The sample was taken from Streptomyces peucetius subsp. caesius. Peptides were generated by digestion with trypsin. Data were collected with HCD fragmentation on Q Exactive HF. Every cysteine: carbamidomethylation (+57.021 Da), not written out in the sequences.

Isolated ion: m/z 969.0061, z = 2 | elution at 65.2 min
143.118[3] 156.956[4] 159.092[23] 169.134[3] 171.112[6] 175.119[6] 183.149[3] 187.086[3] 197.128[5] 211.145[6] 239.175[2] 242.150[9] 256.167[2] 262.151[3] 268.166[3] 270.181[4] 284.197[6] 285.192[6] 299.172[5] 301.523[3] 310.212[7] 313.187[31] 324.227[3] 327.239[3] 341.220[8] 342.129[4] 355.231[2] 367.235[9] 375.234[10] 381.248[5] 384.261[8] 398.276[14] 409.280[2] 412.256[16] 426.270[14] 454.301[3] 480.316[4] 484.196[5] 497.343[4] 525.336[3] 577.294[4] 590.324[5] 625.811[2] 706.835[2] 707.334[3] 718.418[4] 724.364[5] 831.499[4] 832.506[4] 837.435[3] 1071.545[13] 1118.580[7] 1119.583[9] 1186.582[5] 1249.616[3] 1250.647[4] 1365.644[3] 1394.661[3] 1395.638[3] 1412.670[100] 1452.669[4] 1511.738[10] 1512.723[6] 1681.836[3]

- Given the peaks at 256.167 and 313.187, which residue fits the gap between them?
  Gap of 57.020 observed, consistent with residue mass 57.021 for glycine (G).

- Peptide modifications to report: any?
  No, there is none to report.

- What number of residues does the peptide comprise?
  Peptide length = 18 residues.

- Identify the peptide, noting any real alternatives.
  AAIGLVPEDSFLFSDTVR (confidence 99%)

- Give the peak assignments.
  175.119 = y1; 375.234 = y3; 577.294 = y5; 724.364 = y6; 837.435 = y7; 1071.545 = y9; 1186.582 = y10; 1412.670 = y12; 706.835 = y12^2; 1511.738 = y13; 1681.836 = y15; 256.167 = b3; 313.187 = b4; 426.270 = b5; 525.336 = b6; 707.334 = y6-NH3; 1394.661 = y12-H2O; 1395.638 = y12-NH3; 285.192 = a4; 398.276 = a5; 497.343 = a6; 143.118 = int IG-CO; 169.134 = int VP-CO; 171.112 = int IG; 197.128 = int VP; 242.150 = int AIG; 270.181 = int GLV; 284.197 = int IGL; 310.212 = int LVP; 342.129 = int PED; 355.231 = int AIGL; 367.235 = int GLVP

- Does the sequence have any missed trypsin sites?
  Count: 0.

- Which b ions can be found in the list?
  b3, b4, b5 and b6.

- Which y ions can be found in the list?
  y1, y3, y5, y6, y7, y9, y10, y12, y13 and y15.